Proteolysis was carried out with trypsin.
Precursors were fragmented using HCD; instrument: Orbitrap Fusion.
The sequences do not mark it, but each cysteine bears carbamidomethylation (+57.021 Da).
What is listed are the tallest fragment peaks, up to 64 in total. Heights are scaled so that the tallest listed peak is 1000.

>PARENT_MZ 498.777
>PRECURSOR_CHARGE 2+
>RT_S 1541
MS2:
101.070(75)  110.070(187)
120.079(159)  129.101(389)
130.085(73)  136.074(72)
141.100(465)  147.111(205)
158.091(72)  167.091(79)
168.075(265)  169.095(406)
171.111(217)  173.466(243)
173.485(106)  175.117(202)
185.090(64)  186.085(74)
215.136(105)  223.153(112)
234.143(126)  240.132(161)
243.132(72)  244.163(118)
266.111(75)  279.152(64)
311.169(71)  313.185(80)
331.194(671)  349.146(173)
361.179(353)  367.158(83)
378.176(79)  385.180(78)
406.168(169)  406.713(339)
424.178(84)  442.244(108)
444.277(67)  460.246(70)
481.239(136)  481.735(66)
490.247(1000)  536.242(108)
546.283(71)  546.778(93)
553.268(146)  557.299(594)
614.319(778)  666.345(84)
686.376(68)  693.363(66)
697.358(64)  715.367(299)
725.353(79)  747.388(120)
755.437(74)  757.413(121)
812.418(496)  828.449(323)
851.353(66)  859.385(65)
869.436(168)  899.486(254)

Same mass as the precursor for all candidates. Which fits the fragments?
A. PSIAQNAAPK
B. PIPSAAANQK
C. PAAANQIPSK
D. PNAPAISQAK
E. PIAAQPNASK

Selected: C, PAAANQIPSK. Matched b and y ions: 4 for A, 3 for B, 13 for C, 2 for D and 4 for E.

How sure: firm, 99%
What each peak is: imm. Q = 101.070, y1-H2O = 129.101, y1-NH3 = 130.085, a2 = 141.100, y1 = 147.111, b2 = 169.095, y2 = 234.143, b3 = 240.132, b4 = 311.169, y3-H2O = 313.185, y3 = 331.194, internal AANQ = 385.180, y4 = 444.277, b6-NH3 = 536.242, b6 = 553.268, b7 = 666.345, y6 = 686.376, y7 = 757.413, y8 = 828.449, y9 = 899.486